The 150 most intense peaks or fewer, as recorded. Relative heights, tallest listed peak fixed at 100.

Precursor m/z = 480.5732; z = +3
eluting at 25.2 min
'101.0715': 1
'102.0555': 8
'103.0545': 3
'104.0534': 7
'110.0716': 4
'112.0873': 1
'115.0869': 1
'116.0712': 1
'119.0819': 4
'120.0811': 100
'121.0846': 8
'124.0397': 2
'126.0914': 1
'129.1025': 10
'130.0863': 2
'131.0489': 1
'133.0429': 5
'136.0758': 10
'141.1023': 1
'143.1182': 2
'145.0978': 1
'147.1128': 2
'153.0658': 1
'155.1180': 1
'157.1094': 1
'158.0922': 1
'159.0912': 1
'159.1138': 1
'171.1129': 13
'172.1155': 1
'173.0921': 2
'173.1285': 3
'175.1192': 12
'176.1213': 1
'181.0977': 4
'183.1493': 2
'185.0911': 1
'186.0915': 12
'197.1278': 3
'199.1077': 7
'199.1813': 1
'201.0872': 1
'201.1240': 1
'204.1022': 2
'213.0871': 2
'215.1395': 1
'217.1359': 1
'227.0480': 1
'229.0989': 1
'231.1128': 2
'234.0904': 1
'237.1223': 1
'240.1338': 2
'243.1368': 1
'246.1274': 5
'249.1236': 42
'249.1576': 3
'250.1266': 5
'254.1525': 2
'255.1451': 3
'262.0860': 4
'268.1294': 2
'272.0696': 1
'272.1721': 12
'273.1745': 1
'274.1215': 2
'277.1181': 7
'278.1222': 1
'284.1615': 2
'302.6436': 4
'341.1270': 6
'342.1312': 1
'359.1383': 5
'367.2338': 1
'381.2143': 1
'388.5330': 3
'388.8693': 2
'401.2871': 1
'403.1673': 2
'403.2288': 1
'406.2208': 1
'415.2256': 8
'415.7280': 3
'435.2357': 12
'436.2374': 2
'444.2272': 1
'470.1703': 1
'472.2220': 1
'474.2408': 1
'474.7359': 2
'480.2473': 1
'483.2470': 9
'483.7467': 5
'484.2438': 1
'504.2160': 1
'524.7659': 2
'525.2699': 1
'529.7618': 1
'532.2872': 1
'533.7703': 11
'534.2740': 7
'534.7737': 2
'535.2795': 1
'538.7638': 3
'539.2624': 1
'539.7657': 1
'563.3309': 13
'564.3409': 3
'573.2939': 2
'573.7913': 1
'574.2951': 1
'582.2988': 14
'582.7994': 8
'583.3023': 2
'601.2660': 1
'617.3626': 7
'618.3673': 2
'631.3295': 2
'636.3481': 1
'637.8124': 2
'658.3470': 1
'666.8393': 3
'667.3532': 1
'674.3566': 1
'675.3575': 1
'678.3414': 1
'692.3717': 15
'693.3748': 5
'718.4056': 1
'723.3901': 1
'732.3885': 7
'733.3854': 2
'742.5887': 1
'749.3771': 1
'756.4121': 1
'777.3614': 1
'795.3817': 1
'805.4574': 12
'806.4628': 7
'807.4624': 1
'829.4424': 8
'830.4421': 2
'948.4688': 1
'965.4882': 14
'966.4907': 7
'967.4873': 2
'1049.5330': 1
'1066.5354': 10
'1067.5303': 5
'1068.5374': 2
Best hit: FEPTC[+57.0215]LEKYPR - very strong
Calculated mass: 1438.6915 Da | Explained intensity: 73% | Backbone bonds with an ion: 9 of 10 | Protein: glutathione transferase (EMGST1, Q27653) | Organism: Echinococcus multilocularis
Fragment matches: [(102.0555, "imm(E)"), (112.0873, "imm(R-NH3)"), (120.0811, "imm(F)"), (121.0846, "imm(F) isotope"), (133.0429, "imm(C(cam))"), (136.0758, "imm(Y)"), (157.1094, "y1-H2O"), (158.0922, "y1-NH3"), (171.1129, "internal PT-CO"), (172.1155, "internal PT-CO isotope"), (175.1192, "y1"), (176.1213, "y1 isotope"), (181.0977, "internal PT-H2O"), (199.1077, "internal PT"), (234.0904, "internal TC[+57.0215]-CO"), (246.1274, "internal C[+57.0215]L-CO"), (249.1236, "a2"), (250.1266, "a2 isotope"), (255.1451, "y2-NH3"), (262.0860, "internal TC[+57.0215]"), (272.1721, "y2"), (273.1745, "y2 isotope"), (274.1215, "internal C[+57.0215]L"), (277.1181, "b2"), (278.1222, "b2 isotope"), (341.1270, "internal PTC[+57.0215]-H2O"), (342.1312, "internal PTC[+57.0215]-H2O isotope"), (359.1383, "internal PTC[+57.0215]"), (388.5330, "y9^3"), (388.8693, "y9^3 isotope"), (403.1673, "internal C[+57.0215]LE"), (403.2288, "y6^2"), (435.2357, "y3"), (436.2374, "y3 isotope"), (472.2220, "internal PTC[+57.0215]L"), (474.2408, "y7-H2O^2"), (474.7359, "y7-NH3^2"), (483.2470, "y7^2"), (483.7467, "y7^2 isotope"), (484.2438, "y7^2 2nd isotope"), (504.2160, "internal TC[+57.0215]LE"), (524.7659, "y8-H2O^2"), (525.2699, "y8-H2O^2 isotope"), (533.7703, "y8^2"), (534.2740, "y8^2 isotope"), (534.7737, "y8^2 2nd isotope"), (535.2795, "y8^2 3rd isotope"), (563.3309, "y4"), (573.2939, "y9-H2O^2"), (573.7913, "y9-H2O^2 isotope"), (574.2951, "y9-H2O^2 2nd isotope"), (582.2988, "y9^2"), (582.7994, "y9^2 isotope"), (583.3023, "y9^2 2nd isotope"), (601.2660, "internal PTC[+57.0215]LE"), (637.8124, "y10-H2O^2"), (674.3566, "y5-H2O"), (692.3717, "y5"), (693.3748, "y5 isotope"), (805.4574, "y6"), (806.4628, "y6 isotope"), (807.4624, "y6 2nd isotope"), (948.4688, "y7-NH3"), (965.4882, "y7"), (966.4907, "y7 isotope"), (967.4873, "y7 2nd isotope"), (1066.5354, "y8"), (1067.5303, "y8 isotope"), (1068.5374, "y8 2nd isotope")]

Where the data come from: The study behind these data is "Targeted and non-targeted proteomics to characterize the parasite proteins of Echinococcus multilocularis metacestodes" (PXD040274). The material is from Echinococcus multilocularis. Digestion: trypsin. MS2 fragmentation method: HCD.